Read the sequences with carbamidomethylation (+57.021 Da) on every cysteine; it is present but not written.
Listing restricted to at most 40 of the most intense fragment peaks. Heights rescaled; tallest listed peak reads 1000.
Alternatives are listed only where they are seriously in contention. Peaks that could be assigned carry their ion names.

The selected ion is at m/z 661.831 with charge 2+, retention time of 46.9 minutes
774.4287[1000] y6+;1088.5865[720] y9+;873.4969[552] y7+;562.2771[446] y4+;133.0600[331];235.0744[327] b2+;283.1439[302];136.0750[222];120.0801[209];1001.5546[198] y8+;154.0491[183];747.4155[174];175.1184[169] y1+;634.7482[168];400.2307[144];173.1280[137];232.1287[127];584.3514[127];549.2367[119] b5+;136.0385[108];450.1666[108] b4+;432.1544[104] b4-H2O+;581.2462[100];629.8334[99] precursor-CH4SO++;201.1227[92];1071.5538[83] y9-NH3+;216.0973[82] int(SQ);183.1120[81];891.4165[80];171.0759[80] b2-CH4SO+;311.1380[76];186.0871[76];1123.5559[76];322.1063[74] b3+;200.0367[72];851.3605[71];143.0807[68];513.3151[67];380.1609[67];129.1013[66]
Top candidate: SM[Oxidation]SQVLVNCLR
P(correct): 99%
Molecular formula: C53H95N17O18S2
Bonds covered: 6 of 10
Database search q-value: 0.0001
From protein: ACT domain-containing protein ACR (KIW84_066208, A0A9D4WHK6)
Precursor neutral mass: 1321.647 Da

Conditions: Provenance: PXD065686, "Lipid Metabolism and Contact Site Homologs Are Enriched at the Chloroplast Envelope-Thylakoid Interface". Source organism: Lathyrus oleraceus. Experimental condition: material: chloroplast membrane fraction; extract: sucrose gradient membrane fraction, in-gel tryptic digest. Protein cleavage by trypsin. The instrument in this experiment was Orbitrap Eclipse.